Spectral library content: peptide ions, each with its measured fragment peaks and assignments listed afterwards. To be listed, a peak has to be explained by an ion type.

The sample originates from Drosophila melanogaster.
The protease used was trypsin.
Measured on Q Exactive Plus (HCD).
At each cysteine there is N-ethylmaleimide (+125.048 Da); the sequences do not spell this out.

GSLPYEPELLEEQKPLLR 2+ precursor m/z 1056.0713
175.119 10.0 "y1"
201.123 2.4 "SL internal"
233.129 11.6 "PY-CO internal"
240.134 7.3 "b3-H2O"
258.145 2.7 "b3"
261.124 15.9 "PY internal"
288.203 2.3 "y2"
340.187 2.6 "PEL internal"
355.198 3.4 "b4"
390.166 35.6 "PYE internal"
498.340 25.2 "y4"
500.252 2.1 "b5-H2O"
503.251 3.8 "LPYE internal"
518.263 2.6 "b5"
616.263 2.5 "PYEPE internal"
619.310 10.1 "a6"
619.876 2.4 "y10 2+"
626.436 6.3 "y5"
629.294 16.1 "b6-H2O"
647.303 9.6 "b6"
732.925 41.1 "y12 2+"
754.495 6.6 "y6"
788.441 6.7 "y13-H2O 2+"
797.449 9.5 "y13 2+"
878.977 3.1 "y14 2+"
883.539 8.0 "y7"
918.500 4.0 "y15-H2O 2+"
927.504 84.0 "y15 2+"
984.045 9.1 "y16 2+"
986.484 1.9 "b9"
1012.581 14.7 "y8"
1125.663 16.2 "y9"
1238.746 8.3 "y10"
1367.788 3.5 "y11"
1447.819 2.6 "y12-NH3"
1464.842 100.0 "y12"
1593.884 8.9 "y13"
1756.955 7.0 "y14"
1854.002 11.5 "y15"
P(correct): 0.99

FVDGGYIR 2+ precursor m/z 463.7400
72.082 70.4 "immonium V"
86.097 62.2 "immonium L/I"
88.040 3.2 "immonium D"
112.087 2.3 "immonium R-NH3"
120.081 100.0 "immonium F"
136.076 17.9 "immonium Y"
175.119 14.8 "y1"
219.149 86.8 "a2"
247.144 14.7 "b2"
271.177 2.3 "y2-NH3"
288.203 4.3 "y2"
362.172 2.2 "b3"
393.141 2.4 "DGGY internal"
434.240 2.5 "y3-NH3"
565.310 21.2 "y5"
680.337 77.2 "y6"
779.404 6.6 "y7"
P(correct): 0.99

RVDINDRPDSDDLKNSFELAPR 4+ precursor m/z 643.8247
255.145 4.2 "y2-NH3"
272.172 9.2 "y2"
343.209 9.4 "y3"
371.204 8.4 "b3"
435.233 3.9 "b7 2+"
456.293 19.0 "y4"
531.293 7.5 "y9 2+"
541.273 10.9 "b9 2+"
585.288 13.5 "b15 3+"
585.336 22.8 "y5"
587.833 16.1 "y10 2+"
614.298 6.2 "b16 3+"
639.320 12.7 "precursor-H2O 4+"
639.569 39.8 "precursor-NH3 4+"
639.820 29.0 "precursor-NH3 4+ M+1"
691.306 5.6 "b12-NH3 2+"
699.816 100.0 "b12 2+"
713.359 5.9 "b6"
732.405 21.2 "y6"
756.358 41.7 "b13 2+"
801.427 4.3 "y7-H2O"
819.437 33.1 "y7"
820.399 18.5 "b14 2+"
933.479 35.0 "y8"
P(correct): 0.99

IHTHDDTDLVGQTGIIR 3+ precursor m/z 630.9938
157.108 4.6 "y1-H2O"
175.119 23.8 "y1"
186.087 5.3 "GQ internal"
189.087 3.2 "DT-CO internal"
217.082 4.2 "DT internal"
251.150 5.8 "b2"
288.203 5.7 "y2"
335.206 4.0 "y6-H2O 2+"
360.159 3.3 "b6 2+"
458.309 14.9 "y4"
459.191 7.3 "b8-H2O 2+"
468.197 57.5 "b8 2+"
524.739 26.8 "b9 2+"
559.357 20.0 "y5"
574.273 7.6 "b10 2+"
602.784 3.2 "b11 2+"
687.416 12.2 "y6"
726.425 4.8 "y7-H2O"
727.411 8.1 "y7-NH3"
744.436 100.0 "y7"
843.505 22.3 "y8"
917.373 5.7 "b8-H2O"
935.385 41.1 "b8"
1048.468 28.9 "b9"
1147.542 3.6 "b10"
P(correct): 0.99

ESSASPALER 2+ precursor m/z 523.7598
84.045 15.4 "immonium E-H2O"
86.097 53.1 "immonium L/I"
102.055 17.7 "a1"
157.097 6.6 "SP-CO internal"
157.109 5.1 "y1-H2O"
159.076 12.2 "SA internal"
167.082 13.3 "SP-H2O internal"
175.119 21.6 "y1"
185.092 9.7 "SP internal"
189.087 13.0 "a2"
199.071 15.2 "b2-H2O"
217.082 6.2 "b2"
228.097 6.9 "SSA-H2O internal"
246.108 6.0 "SSA internal"
286.104 13.8 "b3-H2O"
293.172 25.0 "y5 2+"
304.161 10.2 "y2"
327.681 5.9 "y6-H2O 2+"
336.687 6.2 "y6 2+"
357.141 10.5 "b4-H2O"
406.716 6.6 "y8-H2O 2+"
417.244 7.7 "y3"
444.172 9.9 "b5-H2O"
488.283 8.6 "y4"
585.336 100.0 "y5"
672.368 44.9 "y6"
743.402 20.9 "y7"
830.438 28.3 "y8"
P(correct): 0.99

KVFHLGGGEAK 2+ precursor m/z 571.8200
84.081 69.9 "immonium K-NH3"
86.097 10.9 "immonium L/I"
101.108 8.1 "a1"
110.072 13.1 "immonium H"
129.103 100.0 "y1-H2O"
130.086 15.9 "y1-NH3"
147.113 28.9 "y1"
218.150 33.4 "y2"
384.703 10.3 "y8 2+"
458.238 15.9 "y9 2+"
463.249 9.2 "b9 2+"
507.772 9.7 "y10 2+"
512.297 7.8 "b4"
518.256 25.0 "y6"
631.341 23.9 "y7"
768.400 21.4 "y8"
915.465 27.7 "y9"
925.490 16.3 "b9"
996.523 7.5 "b10"
P(correct): 0.99